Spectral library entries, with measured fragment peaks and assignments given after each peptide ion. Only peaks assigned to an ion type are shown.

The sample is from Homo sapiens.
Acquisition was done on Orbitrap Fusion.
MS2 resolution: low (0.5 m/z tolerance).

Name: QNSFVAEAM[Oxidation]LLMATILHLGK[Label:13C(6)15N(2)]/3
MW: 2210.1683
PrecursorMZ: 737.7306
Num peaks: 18
212.14 323 y2
226.05 283 b2-NH3
313.07 329 b3-NH3
325.21 406 y3
460.12 286 b4-NH3
462.27 590 y4
559.27 316 b5-NH3
573.34 295 y16-H2O^3+ or y16-NH3^3+
575.39 508 y5
758.44 287 b7-H2O
789.41 323 y7
860.47 757 y8
861.48 361 y8 13C
991.56 999 y9
992.48 389 y9 13C
994.34 313 b9
1104.65 451 y10
1105.56 382 y10 13C
Estimated confidence: 99%

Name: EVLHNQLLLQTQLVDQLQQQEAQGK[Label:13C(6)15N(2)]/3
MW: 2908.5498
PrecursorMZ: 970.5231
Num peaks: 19
201.12 625 a2
212.13 975 y2
323.18 409 y3-NH3
340.17 535 y3
411.32 481 y4
540.25 495 y5
645.55 394 b11^2+
668.37 463 y6
796.42 406 y7
834.45 796 b7
924.43 507 y8
947.48 999 b8
948.44 553 b8 13C
1060.65 818 b9
1061.63 493 b9 13C
1165.45 541 y10
1280.56 666 y11
1281.61 401 y11 13C
1379.65 434 y12
Estimated confidence: 99%

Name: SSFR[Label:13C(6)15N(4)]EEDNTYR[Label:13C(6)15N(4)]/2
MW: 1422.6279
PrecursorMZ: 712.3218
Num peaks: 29
136.08 401 Imm-Y
147.00 156 a2
167.01 200 y1-H2O
175.06 155 b2
185.08 745 y1
330.13 218 y2-H2O
348.18 183 y2
488.30 197 b4
563.30 999 y4
564.30 161 y4 13C
616.41 137 y9-H2O^2+
678.31 261 y5
679.41 137 y5 13C
703.17 423 precursor-H2O^2+
729.36 160 b6-NH3
807.26 276 y6
861.27 969 b7
862.26 426 b7 13C
936.30 546 y7
937.39 243 y7 13C
975.36 227 b8
976.35 155 b8 13C
1048.39 179 a9
1058.39 139 b9-H2O
1076.38 300 b9
1077.46 147 b9 13C
1084.41 276 y8-H2O
1211.44 242 a10
1239.42 182 b10
Estimated confidence: 99%

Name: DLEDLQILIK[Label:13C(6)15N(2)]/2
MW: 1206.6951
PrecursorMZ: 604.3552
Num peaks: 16
137.08 157 y1-H2O
155.06 125 y1
201.16 999 a2
229.11 203 b2
268.23 99 y2
340.18 48 b3-H2O
358.17 83 b3
381.28 126 y3
494.43 88 y4
622.46 55 y5
735.58 73 y6
850.57 136 y7
851.53 70 y7 13C
961.60 30 y8-H2O
979.62 154 y8
980.56 102 y8 13C
Estimated confidence: 99%

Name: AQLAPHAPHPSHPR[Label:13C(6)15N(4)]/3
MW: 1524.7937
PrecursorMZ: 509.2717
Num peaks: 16
183.05 234 b2-NH3
185.12 157 y1
200.06 458 b2
282.16 130 y2
313.18 150 b3
370.65 119 y6^2+
419.17 155 y3
523.31 155 y9^2+
571.89 349 y10^2+
603.26 434 y5
604.24 112 y5 13C
607.34 110 y11^2+
837.41 999 y7
838.40 379 y7 13C
908.45 280 y8
909.49 121 y8 13C
Estimated confidence: 99%

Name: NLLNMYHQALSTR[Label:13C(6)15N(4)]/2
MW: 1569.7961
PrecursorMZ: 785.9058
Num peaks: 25
185.05 264 y1
200.15 999 a2
228.10 741 b2
324.16 110 b3-NH3
341.22 356 b3
373.23 151 y3
411.69 157 y7^2+
455.28 180 b4
486.33 123 y4
557.31 251 y5
615.90 213 y10^2+
672.48 317 y11^2+
685.42 362 y6
686.36 130 y6 13C
822.44 730 y7
823.46 273 y7 13C
985.50 626 y8
986.57 221 y8 13C
1116.56 379 y9
1117.57 183 y9 13C
1213.52 109 y10-NH3
1230.58 920 y10
1231.58 421 y10 13C
1343.66 335 y11
1344.59 230 y11 13C
Estimated confidence: 99%